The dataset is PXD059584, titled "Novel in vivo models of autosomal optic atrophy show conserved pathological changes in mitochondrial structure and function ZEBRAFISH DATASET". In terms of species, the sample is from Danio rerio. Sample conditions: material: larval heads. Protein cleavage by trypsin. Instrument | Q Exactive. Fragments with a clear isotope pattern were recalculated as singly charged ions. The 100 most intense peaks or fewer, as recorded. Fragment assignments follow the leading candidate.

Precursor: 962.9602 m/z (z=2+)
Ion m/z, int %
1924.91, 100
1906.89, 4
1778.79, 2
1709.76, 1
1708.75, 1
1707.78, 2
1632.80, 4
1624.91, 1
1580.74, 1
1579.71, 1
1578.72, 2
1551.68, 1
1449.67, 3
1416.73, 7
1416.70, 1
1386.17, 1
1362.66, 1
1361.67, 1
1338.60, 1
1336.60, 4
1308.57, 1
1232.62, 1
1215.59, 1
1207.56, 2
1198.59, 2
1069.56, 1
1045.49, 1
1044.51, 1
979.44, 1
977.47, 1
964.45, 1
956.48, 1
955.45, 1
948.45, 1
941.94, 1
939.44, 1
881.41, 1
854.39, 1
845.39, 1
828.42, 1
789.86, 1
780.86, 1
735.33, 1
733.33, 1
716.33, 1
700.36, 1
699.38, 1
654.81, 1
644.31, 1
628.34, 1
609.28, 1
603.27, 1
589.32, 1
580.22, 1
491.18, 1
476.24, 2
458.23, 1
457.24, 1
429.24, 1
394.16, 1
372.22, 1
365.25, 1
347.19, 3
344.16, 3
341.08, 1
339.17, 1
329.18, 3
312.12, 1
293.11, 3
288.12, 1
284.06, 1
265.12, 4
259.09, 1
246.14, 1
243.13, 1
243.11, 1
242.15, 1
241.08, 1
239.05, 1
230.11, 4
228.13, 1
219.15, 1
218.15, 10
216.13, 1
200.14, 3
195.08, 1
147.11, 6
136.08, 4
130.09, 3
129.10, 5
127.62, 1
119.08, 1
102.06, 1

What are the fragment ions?
147.11 = y1 +K; 218.15 = y2 +A; 347.19 = y3 +E; 476.24 = y4 +E; 589.32 = y5 +L; 948.45 = y8 +TEE; 1232.62 = y10 +QR; 1416.73 = y12 +AI; 1632.80 = y14 +TD; 881.41 = y15++ +E; 293.11 = b2 +YE; 394.16 = b3 +T; 580.22 = b5 +DA; 977.47 = b8 +IQR; 1207.56 = b10 +TE; 1336.60 = b11 +E; 1449.67 = b12 +L; 1578.72 = b13 +E; 789.86 = b13++; 1707.78 = b14 +E; 854.39 = b14++; 1778.79 = b15 +A; 129.10 = y1-H2O; 130.09 = y1-NH3; 200.14 = y2-H2O; 329.18 = y3-H2O; 458.23 = y4-H2O; 700.36 = y6-H2O; 1215.59 = y10-NH3; 491.18 = b4-H2O; 716.33 = b12-H2O++; 780.86 = b13-H2O++; 845.39 = b14-H2O++; 265.12 = a2; 1924.91 = precursor; 288.12 = int. TDA; 102.06 = immonium E; 136.08 = immonium Y; 219.15 = y2 13C

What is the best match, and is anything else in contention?
YETDAIQRTEELEEAK
Confidence in the match: 0.99

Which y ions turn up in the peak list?
y1, y2, y3, y4, y5, y8, y10, y12, y14 and y15.

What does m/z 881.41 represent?
It is y15++ at m/z 881.41: the last 15 residues (ETDAIQRTEELEEAK), charge 2+.

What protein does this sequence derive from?
Slow myosin heavy chain 2 (smyhc2, B6IDE1), residues 1378 to 1393 (shared; other genes: 3).

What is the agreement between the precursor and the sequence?
The calculated m/z is 962.9604, so the error is -0.2 ppm.